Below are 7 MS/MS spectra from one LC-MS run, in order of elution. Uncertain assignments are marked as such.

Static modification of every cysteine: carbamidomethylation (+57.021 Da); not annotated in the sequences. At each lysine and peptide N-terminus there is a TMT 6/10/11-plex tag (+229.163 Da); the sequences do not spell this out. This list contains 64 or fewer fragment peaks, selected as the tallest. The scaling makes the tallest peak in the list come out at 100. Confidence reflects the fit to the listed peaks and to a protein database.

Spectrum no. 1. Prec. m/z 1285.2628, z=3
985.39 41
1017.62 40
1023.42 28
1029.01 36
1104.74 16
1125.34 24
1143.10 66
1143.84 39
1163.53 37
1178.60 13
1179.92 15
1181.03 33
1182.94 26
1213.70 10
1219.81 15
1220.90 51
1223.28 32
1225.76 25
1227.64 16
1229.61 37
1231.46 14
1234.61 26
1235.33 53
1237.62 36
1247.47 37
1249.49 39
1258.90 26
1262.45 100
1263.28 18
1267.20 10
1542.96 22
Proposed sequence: not identified

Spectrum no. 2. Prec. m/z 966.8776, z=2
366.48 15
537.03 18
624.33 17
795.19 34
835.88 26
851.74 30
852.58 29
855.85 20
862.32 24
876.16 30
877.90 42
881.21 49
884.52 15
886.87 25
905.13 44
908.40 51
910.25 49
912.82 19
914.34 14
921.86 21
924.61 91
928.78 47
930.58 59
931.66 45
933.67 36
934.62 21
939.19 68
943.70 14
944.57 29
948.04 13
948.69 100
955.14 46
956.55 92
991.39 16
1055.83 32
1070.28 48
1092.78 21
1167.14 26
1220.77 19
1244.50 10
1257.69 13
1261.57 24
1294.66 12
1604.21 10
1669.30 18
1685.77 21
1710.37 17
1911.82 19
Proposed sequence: none found

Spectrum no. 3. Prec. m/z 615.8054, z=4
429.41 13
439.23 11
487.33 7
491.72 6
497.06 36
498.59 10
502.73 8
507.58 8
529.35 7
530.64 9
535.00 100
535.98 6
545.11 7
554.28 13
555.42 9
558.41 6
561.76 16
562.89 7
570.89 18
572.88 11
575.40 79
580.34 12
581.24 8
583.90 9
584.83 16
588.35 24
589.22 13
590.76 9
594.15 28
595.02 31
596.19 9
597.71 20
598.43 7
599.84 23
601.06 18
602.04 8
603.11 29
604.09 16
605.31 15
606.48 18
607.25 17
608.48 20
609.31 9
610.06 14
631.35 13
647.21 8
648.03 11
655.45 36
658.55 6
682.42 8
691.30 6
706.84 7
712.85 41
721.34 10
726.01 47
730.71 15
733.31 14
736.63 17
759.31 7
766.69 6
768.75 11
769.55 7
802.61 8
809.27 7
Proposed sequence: no peptide assigned

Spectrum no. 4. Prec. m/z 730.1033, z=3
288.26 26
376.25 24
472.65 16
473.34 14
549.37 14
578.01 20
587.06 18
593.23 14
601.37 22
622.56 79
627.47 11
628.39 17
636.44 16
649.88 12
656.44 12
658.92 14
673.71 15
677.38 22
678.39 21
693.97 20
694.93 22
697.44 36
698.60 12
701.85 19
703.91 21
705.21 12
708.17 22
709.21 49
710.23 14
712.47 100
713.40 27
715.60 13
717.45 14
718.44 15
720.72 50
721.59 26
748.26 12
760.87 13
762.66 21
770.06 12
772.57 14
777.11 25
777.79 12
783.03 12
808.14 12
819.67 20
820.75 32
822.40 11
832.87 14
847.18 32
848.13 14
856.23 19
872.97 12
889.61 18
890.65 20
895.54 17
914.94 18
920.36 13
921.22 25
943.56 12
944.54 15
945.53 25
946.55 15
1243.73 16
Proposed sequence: ALSWSELRLTLSRALSR
ID confidence: uncertain
Peak identities:
473.34 a3
578.01 b8-H2O(2+) or y10-H2O(2+)
587.06 y10(2+) or b8(2+)
693.97 b10(2+)
708.17 y12(2+)
944.54 y16(2+)

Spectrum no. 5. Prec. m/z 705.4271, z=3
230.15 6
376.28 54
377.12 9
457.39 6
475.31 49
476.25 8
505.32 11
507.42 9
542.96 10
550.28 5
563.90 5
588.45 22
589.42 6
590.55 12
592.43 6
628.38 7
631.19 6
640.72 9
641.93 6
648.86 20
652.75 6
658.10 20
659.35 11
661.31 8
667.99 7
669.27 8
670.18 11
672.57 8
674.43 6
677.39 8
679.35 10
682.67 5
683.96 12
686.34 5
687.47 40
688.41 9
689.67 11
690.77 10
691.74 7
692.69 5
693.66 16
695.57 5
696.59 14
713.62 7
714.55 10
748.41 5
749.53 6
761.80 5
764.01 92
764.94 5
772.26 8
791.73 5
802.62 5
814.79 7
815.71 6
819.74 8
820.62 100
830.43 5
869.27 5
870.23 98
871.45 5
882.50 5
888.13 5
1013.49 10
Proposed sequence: AQGLEEGVAETLVLVK
ID confidence: probable
Mass error: +9.2 ppm | Backbone bonds with an ion: 7 of 15 | Protein's organism: Homo sapiens
Peak identities:
376.28 y1
377.12 y1 13C
457.39 y2-H2O
475.31 y2
476.25 y2 13C
507.42 b8(2+)
542.96 b9(2+)
588.45 y3
589.42 y3 13C
648.86 b11-H2O(2+)
658.10 b11(2+)
687.47 y4
688.41 y4 13C
714.55 b12(2+)
764.01 b13(2+)
820.62 b14(2+)
870.23 b15(2+)
1013.49 b8

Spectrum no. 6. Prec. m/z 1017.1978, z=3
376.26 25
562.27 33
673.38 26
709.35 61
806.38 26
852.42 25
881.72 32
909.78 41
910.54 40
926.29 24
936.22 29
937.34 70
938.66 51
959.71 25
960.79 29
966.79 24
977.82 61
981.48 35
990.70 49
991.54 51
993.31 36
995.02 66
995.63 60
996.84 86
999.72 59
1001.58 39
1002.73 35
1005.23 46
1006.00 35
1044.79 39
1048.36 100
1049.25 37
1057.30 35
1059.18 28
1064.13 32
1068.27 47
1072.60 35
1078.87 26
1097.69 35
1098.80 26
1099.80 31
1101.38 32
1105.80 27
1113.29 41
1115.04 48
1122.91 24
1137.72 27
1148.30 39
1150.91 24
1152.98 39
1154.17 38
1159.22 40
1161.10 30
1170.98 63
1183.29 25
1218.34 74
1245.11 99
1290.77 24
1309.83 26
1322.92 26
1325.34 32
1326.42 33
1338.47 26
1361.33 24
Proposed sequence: none found

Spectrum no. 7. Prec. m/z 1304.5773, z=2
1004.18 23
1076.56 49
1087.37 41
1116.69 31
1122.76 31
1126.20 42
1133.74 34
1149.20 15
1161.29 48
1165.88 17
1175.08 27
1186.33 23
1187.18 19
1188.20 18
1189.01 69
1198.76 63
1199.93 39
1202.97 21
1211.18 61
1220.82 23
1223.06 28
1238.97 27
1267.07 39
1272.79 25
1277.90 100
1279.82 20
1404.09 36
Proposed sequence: no confident match

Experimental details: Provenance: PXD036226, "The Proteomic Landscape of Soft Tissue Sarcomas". Biological source: Homo sapiens. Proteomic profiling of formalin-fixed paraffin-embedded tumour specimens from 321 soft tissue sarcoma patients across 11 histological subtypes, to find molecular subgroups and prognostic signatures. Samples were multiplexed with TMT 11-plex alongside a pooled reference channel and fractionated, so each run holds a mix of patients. The sample: material: formalin-fixed paraffin-embedded tumour tissue; clinical group: soft tissue sarcoma; mixed: 10 sarcoma patient samples plus pooled reference; fraction: high-pH fraction 04. Digestion enzyme: trypsin. For these measurements the instrument was Orbitrap Fusion Lumos and fragmentation was done by CID. Fragment m/z values are accurate only to about 0.5.